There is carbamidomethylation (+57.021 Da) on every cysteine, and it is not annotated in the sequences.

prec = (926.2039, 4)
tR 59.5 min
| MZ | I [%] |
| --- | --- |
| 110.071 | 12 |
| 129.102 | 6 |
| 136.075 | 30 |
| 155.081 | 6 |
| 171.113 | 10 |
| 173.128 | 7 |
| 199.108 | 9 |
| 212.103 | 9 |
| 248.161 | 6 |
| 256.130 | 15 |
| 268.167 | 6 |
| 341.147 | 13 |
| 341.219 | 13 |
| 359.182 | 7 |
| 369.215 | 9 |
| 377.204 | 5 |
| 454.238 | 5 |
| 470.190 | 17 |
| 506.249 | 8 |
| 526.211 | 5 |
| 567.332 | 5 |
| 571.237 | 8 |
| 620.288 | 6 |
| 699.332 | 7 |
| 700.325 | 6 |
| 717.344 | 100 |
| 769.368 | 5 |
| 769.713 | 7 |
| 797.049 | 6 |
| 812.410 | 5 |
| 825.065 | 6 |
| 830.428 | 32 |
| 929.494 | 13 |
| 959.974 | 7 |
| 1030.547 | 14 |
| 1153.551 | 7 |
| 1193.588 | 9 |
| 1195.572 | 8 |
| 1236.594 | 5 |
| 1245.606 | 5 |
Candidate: TPGIWLLHCHVTDHIHAGMETTYTVLPNEETK with an M+1 precursor - 90%
Molecular formula: C164H250N44O50S2; Monoisotopic mass: 3699.7814 Da; Cleavages seen: 12 of 31; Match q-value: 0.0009; Measured neutral mass: 3700.786 Da (M+1 peak); Order not shown by the fragments: T1-P2, W5-E20, T21-Y23, T31-K32
Peak labels: y2 248.161, y3 377.204, y4 506.249, y5 620.288, y6 717.344, y7 830.428, y8 929.494, y9 1030.547, b2 199.108, b3 256.130, b4 369.215, b20^2 1153.551, b20^3 769.368, y1-H2O 129.102, y6-H2O 699.332, y7-H2O 812.410, b22-H2O^2 1245.606, a2 171.113, a4 341.219, PG internal 155.081, PN internal 212.103, PGI internal 268.167, PNE internal 341.147, PNEE internal 470.190, PGIWL internal 567.332, PNEET internal 571.237, imm(H) 110.071, imm(Y) 136.075

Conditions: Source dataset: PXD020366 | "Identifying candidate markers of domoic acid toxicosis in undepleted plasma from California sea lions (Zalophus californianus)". The sample was sourced from Zalophus californianus. The peptides result from digestion with trypsin. The peptides were measured on Orbitrap Fusion Lumos.